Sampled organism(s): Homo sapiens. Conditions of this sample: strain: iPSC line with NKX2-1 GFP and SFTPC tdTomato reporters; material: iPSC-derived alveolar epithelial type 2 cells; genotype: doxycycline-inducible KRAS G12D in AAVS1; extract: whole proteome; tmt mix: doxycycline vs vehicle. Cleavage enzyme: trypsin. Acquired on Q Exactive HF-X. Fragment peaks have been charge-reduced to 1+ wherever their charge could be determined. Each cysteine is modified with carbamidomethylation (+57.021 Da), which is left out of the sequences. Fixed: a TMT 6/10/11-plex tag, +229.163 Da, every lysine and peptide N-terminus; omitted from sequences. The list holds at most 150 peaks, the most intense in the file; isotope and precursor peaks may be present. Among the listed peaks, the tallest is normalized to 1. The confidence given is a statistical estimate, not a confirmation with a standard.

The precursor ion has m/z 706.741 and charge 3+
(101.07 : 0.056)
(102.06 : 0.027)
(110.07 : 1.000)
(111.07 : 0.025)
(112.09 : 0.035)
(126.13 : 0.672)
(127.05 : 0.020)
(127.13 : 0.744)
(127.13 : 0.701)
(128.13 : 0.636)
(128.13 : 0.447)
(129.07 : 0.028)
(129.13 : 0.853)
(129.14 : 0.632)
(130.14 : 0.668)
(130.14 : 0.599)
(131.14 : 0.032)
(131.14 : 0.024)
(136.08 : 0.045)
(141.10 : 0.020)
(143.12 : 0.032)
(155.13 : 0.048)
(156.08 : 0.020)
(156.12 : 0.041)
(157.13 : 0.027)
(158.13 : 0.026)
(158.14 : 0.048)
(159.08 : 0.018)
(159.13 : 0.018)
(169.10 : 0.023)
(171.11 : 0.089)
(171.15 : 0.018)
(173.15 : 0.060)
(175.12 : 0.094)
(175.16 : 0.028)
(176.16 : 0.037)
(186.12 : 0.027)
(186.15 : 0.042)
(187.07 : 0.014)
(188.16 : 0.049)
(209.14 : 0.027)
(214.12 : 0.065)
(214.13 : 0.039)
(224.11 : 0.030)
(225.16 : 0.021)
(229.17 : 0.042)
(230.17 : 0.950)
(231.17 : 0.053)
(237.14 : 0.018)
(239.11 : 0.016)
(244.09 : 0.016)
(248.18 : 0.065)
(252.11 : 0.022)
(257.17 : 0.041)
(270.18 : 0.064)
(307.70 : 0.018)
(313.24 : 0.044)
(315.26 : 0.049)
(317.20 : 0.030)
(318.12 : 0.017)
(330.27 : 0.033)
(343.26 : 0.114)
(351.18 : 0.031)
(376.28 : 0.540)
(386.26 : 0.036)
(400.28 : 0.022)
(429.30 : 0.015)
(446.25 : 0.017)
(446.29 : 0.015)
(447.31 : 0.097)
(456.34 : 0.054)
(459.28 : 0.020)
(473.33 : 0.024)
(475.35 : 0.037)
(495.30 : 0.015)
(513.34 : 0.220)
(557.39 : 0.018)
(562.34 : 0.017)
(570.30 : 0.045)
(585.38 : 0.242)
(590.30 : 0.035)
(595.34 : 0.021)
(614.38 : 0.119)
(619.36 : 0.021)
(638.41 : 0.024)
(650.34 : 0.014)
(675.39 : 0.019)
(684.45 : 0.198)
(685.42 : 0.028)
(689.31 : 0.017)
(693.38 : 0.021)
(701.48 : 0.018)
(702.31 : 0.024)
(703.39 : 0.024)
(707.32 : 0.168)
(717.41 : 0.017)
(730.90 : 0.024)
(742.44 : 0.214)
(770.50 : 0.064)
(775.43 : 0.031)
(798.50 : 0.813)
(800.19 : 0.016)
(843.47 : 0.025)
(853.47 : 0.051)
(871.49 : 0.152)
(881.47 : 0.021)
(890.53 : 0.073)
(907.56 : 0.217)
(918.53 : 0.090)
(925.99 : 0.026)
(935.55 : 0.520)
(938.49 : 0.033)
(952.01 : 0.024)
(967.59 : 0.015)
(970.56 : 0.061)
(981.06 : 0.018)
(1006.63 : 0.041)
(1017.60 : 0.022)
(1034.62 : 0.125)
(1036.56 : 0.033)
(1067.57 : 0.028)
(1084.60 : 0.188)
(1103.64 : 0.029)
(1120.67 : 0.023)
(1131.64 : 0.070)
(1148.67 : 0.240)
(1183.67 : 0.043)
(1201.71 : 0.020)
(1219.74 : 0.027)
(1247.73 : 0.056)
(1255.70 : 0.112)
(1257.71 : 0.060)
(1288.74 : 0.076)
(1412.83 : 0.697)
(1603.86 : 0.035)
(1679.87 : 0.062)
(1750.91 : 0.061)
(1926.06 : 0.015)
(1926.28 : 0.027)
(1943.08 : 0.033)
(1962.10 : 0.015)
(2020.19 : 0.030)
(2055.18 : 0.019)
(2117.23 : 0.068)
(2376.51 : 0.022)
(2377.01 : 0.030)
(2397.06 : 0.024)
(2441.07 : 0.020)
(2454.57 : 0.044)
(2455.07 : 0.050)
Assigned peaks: 101.07 = int GA-CO | 102.06 = immonium E | 110.07 = immonium H | 111.07 = immonium H isotope | 126.13 = reporter ion | 127.13 = reporter ion | 127.13 = reporter ion | 128.13 = reporter ion | 128.13 = reporter ion | 129.07 = int GA | 129.13 = reporter ion | 129.14 = reporter ion | 130.14 = reporter ion | 130.14 = reporter ion | 131.14 = reporter ion | 131.14 = reporter ion | 159.08 = int EG-CO | 186.12 = int VN-CO | 187.07 = int EG | 209.14 = int HV-CO | 214.12 = int VN | 224.11 = int NH-CO | 230.17 = cleaved tag | 231.17 = cleaved tag isotope | 237.14 = int HV | 239.11 = int TH | 252.11 = int NH | 257.17 = y2²⁺ | 307.70 = y3²⁺ | 315.26 = a1 | 343.26 = b1 | 351.18 = int VNH | 376.28 = y1 | 456.34 = b2 | 459.28 = b6-H2O²⁺ | 513.34 = y2 | 557.39 = a3 | 585.38 = b3 | 614.38 = y3 | 684.45 = b4 | 685.42 = y4 | 717.41 = b11²⁺ | 742.44 = y5 | 770.50 = a5 | 798.50 = b5 | 853.47 = y6-H2O | 871.49 = y6 | 907.56 = a6 | 918.53 = b6-NH3 | 935.55 = b6 | 970.56 = y7 | 1006.63 = a7 | 1017.60 = b7-NH3 | 1034.62 = b7 | 1067.57 = y8-NH3 | 1084.60 = y8 | 1120.67 = a8 | 1131.64 = b8-NH3 | 1148.67 = b8 | 1183.67 = y9 | 1219.74 = a9 | 1247.73 = b9
Possible identities:
* ILEVNHVNVEGATHK - 99%
Molecular formula: C88[13C]8H158N24[15N]2O27
Cleavages seen: 14 of 14
From protein: Sorting nexin-27 (SNX27, Q96L92)
Residues: 101-115
Protein's organism: Homo sapiens
Measured neutral mass: 2117.201 Da
Residues the ladder does not order: none